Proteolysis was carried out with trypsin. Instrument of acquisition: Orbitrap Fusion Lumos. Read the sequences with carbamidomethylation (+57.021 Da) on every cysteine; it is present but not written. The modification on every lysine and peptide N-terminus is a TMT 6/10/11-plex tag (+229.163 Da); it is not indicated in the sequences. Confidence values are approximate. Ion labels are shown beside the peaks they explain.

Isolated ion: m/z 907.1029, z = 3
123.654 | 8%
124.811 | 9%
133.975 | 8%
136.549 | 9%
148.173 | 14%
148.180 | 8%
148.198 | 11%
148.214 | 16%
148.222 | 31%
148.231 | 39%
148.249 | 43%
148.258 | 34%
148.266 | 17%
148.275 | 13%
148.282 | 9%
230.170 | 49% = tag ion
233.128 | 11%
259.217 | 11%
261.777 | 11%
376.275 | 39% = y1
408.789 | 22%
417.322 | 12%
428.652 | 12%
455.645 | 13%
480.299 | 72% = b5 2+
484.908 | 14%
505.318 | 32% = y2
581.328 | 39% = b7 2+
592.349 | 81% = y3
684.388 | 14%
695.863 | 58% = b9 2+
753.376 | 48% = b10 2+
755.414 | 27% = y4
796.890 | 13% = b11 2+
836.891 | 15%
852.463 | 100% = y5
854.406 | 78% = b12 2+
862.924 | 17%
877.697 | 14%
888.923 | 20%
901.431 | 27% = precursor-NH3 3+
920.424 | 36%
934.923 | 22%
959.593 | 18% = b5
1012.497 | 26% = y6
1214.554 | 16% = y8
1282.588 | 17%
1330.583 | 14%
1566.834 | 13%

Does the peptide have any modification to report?
No reportable modification.

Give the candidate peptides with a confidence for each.
KGSLDSDNDDSDCPYSEK, almost certain

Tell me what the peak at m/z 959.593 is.
The ion observed at m/z 959.593 is b5. It represents the first 5 residues (KGSLD), charge 1+.

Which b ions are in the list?
b5, b7, b9, b10, b11 and b12.

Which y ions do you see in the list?
y1, y2, y3, y4, y5, y6 and y8.